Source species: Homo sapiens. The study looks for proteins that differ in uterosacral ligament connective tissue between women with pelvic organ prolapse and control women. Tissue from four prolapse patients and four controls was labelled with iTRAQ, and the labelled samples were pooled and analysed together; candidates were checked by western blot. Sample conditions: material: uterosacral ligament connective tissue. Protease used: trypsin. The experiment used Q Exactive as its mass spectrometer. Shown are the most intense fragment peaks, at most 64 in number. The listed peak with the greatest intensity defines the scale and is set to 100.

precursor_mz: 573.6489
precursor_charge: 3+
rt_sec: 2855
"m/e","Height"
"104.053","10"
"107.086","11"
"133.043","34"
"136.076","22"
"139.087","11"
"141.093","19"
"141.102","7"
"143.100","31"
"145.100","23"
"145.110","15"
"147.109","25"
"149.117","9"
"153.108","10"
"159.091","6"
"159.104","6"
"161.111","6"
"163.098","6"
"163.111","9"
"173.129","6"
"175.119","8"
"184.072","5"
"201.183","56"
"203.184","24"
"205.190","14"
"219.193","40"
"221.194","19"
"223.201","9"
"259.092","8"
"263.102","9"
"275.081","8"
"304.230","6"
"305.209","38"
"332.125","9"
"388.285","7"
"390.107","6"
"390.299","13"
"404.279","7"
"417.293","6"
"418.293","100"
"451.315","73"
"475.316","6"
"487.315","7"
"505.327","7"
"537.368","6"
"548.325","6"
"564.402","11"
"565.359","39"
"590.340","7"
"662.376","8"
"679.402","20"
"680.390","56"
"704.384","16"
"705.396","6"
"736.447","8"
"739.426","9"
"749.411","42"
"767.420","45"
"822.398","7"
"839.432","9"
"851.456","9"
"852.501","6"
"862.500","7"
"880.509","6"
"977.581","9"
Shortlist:
* [+304.2054]-LFDSIC[+57.0215]NNK[+304.2054] (prob. 99%)
Modifications: an iTRAQ 8-plex tag on the N-terminus, carbamidomethylation on C6 and an iTRAQ 8-plex tag on K9
Elemental formula: C61[13C]14H123N19[15N]2O22S
Monoisotopic mass: 1717.9283 Da
Precursor mass error: -2.0 ppm
Share of listed intensity explained: 49%
Backbone bonds with an ion: 7 of 8
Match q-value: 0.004
Neutral mass: 1717.925 Da
Annotated peaks: 133.043 is imm. C(cam) | 263.102 is int(FD) | 275.081 is int(C[+57.0215]N) | 305.209 is tag ion | 390.299 is a1 | 418.293 is b1 | 451.315 is y1 | 537.368 is a2 | 548.325 is y2-NH3 | 565.359 is b2 | 662.376 is b3-H2O | 679.402 is y3 | 680.390 is b3 | 739.426 is a4 | 749.411 is b4-H2O | 767.420 is b4 | 822.398 is y4-NH3 | 839.432 is y4 | 862.500 is b5-H2O | 880.509 is b5